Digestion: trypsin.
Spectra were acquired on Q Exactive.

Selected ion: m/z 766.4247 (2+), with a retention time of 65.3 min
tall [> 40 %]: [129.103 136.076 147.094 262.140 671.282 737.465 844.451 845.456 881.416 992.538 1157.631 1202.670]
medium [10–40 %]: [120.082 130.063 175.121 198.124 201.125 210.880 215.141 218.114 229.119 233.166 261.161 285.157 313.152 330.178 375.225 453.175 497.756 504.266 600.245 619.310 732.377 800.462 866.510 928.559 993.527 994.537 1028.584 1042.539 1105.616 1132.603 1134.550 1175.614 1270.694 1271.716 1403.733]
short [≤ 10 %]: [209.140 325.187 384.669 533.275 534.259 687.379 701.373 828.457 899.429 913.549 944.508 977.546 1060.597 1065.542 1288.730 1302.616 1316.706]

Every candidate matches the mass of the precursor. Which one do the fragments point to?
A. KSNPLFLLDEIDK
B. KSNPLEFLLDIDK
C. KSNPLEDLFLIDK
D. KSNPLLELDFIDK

Answer A: KSNPLFLLDEIDK. b and y ions matched: 17 for A, 10 for B, 10 for C and 10 for D.

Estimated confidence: 99%
Fragment annotation: imm. F = 120.08 | y1-H2O = 129.10 | b2-H2O = 198.12 | y2 = 262.14 | b3-NH3 = 313.15 | int NPL = 325.19 | b3 = 330.18 | y3 = 375.23 | y4 = 504.27 | b6 = 687.38 | y6 = 732.38 | b7 = 800.46 | y7 = 845.46 | b8 = 913.55 | y8 = 992.54 | b9 = 1028.58 | y9 = 1105.62 | b10 = 1157.63 | y10 = 1202.67 | b11 = 1270.69 | y11 = 1316.71 | y12 = 1403.73